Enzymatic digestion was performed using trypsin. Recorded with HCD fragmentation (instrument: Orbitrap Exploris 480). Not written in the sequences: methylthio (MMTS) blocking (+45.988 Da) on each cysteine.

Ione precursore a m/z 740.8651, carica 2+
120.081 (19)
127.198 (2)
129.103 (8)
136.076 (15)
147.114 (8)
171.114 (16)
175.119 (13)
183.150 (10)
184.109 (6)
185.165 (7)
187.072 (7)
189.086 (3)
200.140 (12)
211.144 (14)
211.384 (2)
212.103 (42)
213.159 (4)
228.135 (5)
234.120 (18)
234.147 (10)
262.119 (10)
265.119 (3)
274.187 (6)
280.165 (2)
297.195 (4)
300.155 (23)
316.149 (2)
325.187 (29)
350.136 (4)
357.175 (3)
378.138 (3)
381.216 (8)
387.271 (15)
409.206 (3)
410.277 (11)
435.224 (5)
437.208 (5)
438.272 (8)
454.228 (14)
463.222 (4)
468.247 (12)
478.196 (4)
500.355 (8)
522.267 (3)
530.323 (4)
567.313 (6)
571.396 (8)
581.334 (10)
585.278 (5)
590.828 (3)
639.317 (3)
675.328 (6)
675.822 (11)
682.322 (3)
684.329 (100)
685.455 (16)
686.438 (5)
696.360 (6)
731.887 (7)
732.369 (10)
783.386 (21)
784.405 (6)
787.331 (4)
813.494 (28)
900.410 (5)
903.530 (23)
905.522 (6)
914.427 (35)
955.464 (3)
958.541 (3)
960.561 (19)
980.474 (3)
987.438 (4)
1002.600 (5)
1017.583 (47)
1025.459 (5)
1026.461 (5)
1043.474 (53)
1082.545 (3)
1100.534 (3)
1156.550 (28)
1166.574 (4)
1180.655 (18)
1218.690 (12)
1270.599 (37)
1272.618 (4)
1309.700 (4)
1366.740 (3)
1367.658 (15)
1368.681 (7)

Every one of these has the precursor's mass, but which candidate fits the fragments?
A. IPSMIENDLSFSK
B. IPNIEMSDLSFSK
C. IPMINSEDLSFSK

Choice B, IPNIEMSDLSFSK. For the b and y ions, the match counts are 12 for A, 19 for B and 13 for C.

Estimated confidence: 0.90
Fragment ions: 147.114 y1; 234.147 y2; 381.216 y3; 468.247 y4; 581.334 y5; 696.360 y6; 783.386 y7; 914.427 y8; 1043.474 y9; 1156.550 y10; 1270.599 y11; 1367.658 y12; 684.329 y12++; 211.144 b2; 325.187 b3; 438.272 b4; 567.313 b5; 900.410 b8; 1100.534 b10; 129.103 y1-H2O; 1025.459 y9-H2O; 1026.461 y9-NH3; 675.328 y12-H2O++; 675.822 y12-NH3++; 183.150 a2; 297.195 a3; 410.277 a4; 732.369 p-NH3++; 184.109 int PN-CO; 200.140 int NI-CO; 212.103 int PN; 228.135 int NI; 316.149 int SDL; 357.175 int NIE; 435.224 int LSFS; 454.228 int PNIE; 120.081 Imm-F
Probable co-eluting peptide: LGEYGFQNALIVR, charge 2, m/z 740.40; its peaks: 171.114 b2; 175.119 y1; 274.187 y2; 300.155 b3; 387.271 y3; 463.222 b4; 500.355 y4; 571.396 y5; 813.494 y7; 960.561 y8; 1017.583 y9; 1180.655 y10; 1309.700 y11